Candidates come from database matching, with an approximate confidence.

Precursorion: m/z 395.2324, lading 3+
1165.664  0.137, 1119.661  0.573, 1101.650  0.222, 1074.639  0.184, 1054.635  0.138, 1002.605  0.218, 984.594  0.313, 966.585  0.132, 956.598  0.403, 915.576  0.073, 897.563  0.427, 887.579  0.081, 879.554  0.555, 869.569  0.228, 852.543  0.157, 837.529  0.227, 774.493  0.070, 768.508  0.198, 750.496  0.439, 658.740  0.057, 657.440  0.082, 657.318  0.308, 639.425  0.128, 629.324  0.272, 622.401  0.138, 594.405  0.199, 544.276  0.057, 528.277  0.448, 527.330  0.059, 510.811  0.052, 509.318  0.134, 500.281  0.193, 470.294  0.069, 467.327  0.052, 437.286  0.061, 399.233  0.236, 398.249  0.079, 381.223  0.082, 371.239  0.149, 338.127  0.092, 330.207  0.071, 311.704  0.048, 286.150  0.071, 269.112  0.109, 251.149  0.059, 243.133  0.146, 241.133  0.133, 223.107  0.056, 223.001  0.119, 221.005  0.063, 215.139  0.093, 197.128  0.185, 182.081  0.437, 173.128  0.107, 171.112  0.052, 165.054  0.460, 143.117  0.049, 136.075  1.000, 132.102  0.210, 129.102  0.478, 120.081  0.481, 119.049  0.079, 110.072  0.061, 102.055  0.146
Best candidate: ELRKLKFSY, 99%
PTMs: none
Elemental formula: C56H90N14O14
Theoretical neutral mass: 1182.6761 Da
Precursor mass error: -0.6 ppm
Matched intensity: 42%
Backbone bonds with an ion: 8 of 8
From protein: DNA primase large subunit (PRIM2, P49643)
Position in protein: 77-85
Neutral mass: 1182.675 Da
Interpreted peaks: a1 at 102.055, Imm-F at 120.081, Imm-Y at 136.075, y1 at 182.081, a2 at 215.139, b2 at 243.133, y2 at 269.112, b5-H2O(2+) at 311.704, a3 at 371.239, b3-H2O at 381.223, b3 at 399.233, b4-H2O at 509.318, b4 at 527.330, y4 at 544.276, b5-H2O at 622.401, b6-H2O at 750.496, b6 at 768.508, a7 at 887.579, b7-H2O at 897.563, b7 at 915.576, b8-H2O at 984.594, b8 at 1002.605, y8 at 1054.635

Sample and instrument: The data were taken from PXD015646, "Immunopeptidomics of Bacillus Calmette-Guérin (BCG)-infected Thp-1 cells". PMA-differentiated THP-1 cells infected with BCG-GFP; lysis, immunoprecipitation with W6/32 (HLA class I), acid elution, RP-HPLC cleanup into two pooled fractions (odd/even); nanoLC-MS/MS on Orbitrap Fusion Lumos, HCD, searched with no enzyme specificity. Recorded for this sample: organism: Homo sapiens infected with Mycobacterium bovis BCG; strain: THP-1; material: macrophage-like cells (PMA-differentiated); treatment: infection with BCG-GFP; extract: HLA class I-bound peptides (W6/32 immunoprecipitation); fraction: pooled even HPLC fractions. The peptides were analyzed without enzymatic digestion. Instrument: Orbitrap Fusion Lumos.